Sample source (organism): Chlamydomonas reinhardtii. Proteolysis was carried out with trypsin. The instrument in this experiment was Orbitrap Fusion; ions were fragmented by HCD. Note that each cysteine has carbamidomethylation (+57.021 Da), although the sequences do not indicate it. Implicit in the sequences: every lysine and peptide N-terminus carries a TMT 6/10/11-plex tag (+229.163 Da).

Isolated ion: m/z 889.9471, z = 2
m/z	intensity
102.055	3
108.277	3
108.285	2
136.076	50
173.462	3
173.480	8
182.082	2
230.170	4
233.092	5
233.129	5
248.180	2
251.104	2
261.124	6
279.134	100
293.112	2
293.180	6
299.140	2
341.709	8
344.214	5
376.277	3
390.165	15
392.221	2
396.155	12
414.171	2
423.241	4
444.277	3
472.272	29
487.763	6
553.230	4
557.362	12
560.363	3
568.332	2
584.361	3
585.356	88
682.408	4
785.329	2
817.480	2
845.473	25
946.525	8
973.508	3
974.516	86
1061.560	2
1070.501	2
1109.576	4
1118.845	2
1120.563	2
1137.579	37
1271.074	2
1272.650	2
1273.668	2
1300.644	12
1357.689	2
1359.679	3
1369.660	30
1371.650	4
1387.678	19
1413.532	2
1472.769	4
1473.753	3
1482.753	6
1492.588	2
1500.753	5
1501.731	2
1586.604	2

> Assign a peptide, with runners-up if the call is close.
NQLPYEYYSLPY
Estimated confidence: 99%

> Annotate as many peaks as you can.
279.134: y2
585.356: b3
974.516: b6
136.076: immonium Y
1137.579: b7
1369.660: b9-H2O
472.272: b2
845.473: b5
1387.678: b9
390.165: int. PYE
1300.644: b8
557.362: a3
946.525: a6
1482.753: b10-H2O
261.124: y2-H2O
1500.753: b10
344.214: b1
233.092: int. YS-H2O
553.230: int. PYEY
1472.769: a10
230.170: cleaved tag
682.408: b4
102.055: immonium E
1359.679: a9
444.277: a2
293.112: int. YE
392.221: y3
817.480: a5
568.332: b3-NH3
182.082: y1
1272.650: a8
251.104: int. YS

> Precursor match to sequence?
Computed m/z 889.9456, giving +1.7 ppm error.

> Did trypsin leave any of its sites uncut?
No missed cleavages.